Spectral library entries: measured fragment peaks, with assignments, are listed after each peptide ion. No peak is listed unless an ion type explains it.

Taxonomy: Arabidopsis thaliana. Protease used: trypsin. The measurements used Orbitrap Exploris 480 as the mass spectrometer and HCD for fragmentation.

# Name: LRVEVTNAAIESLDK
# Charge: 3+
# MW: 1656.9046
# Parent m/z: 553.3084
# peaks
129.103:17% y1-18, 130.087:11% y1-17, 143.082:6% int. AA, 147.113:20% y1, 157.134:11% int. AI-28, 158.093:7% int. NA-28,
185.129:11% int. AI, 186.088:10% int. NA, 201.124:6% int. VT, 215.139:7% int. IE-28, 216.098:8% int. TN, 243.135:13% int. IE,
253.166:6% b2-17, 262.141:34% y2, 287.136:7% int. TNA, 312.157:9% int. EVT-18, 316.152:5% int. SLD, 330.166:9% int. EVT,
340.710:10% b6-18(2+), 349.714:11% b6(2+), 352.697:6% y6(2+), 375.226:15% y3, 397.731:11% b7-18(2+), 406.737:14% b7(2+),
442.254:30% b8(2+), 462.257:45% y4, 498.305:44% b4, 569.378:6% a5, 573.288:19% y5-18, 591.300:66% y5,
597.373:52% b5, 680.411:33% b6-18, 698.419:23% b6, 704.385:100% y6, 775.422:55% y7, 784.473:6% a7,
812.465:78% b7, 846.455:21% y8, 855.510:18% a8, 866.481:6% b8-17, 883.500:32% b8, 926.544:10% a9,
937.516:23% b9-17, 954.539:29% b9, 960.506:9% y9
ID confidence: 0.99

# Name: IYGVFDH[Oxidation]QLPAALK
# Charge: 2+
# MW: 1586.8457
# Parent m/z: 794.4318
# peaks
120.081:30% F immonium, 129.103:39% y1-18, 130.087:13% y1-17, 136.076:61% Y immonium, 147.113:30% y1, 157.098:8% int. GV,
169.097:5% int. PA, 221.093:12% int. YG, 235.109:5% int. FD-28, 240.135:13% int. PAA, 249.160:67% a2, 260.198:13% y2,
263.104:5% int. FD, 277.155:39% b2, 320.161:12% int. YGV, 331.235:12% y3, 334.177:84% b3, 353.219:9% int. LPAA,
402.273:6% y4, 405.250:19% a4, 416.158:9% int. FDH[Oxidation], 433.246:6% b4, 499.325:100% y5, 544.216:13% int. FDH[Oxidation]Q,
578.313:48% y10(2+), 612.407:13% y6, 627.849:7% y11(2+), 695.348:6% b6, 737.889:7% y13(2+), 740.471:7% y7,
876.495:16% y8-17, 893.525:13% y8, 976.455:13% b8, 1008.549:33% y9, 1089.543:8% b9, 1155.618:87% y10,
1254.690:7% y11, 1311.710:43% y12, 1474.768:5% y13
ID confidence: 0.90

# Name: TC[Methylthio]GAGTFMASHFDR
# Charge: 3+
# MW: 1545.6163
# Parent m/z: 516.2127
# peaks
120.081:47% F immonium, 129.066:13% int. GA, 131.082:11% int. GT-28, 141.066:17% int. GT-18, 159.077:11% int. GT, 175.119:36% y1,
186.087:9% int. GAG, 207.026:13% int. C[Methylthio]G, 223.058:88% a2, 251.053:22% b2, 287.136:9% int. GAGT, 290.147:9% y2,
308.074:15% b3, 331.157:8% y5(2+), 366.675:10% y6(2+), 432.195:14% y7(2+), 437.215:16% y3, 505.730:19% y8(2+),
556.252:8% y9(2+), 574.276:23% y4, 575.759:8% y10-18(2+), 584.765:18% y10(2+), 648.793:9% y12(2+), 661.307:58% y5,
732.344:100% y6, 863.384:81% y7, 1010.453:54% y8, 1168.526:17% y10
ID confidence: 0.99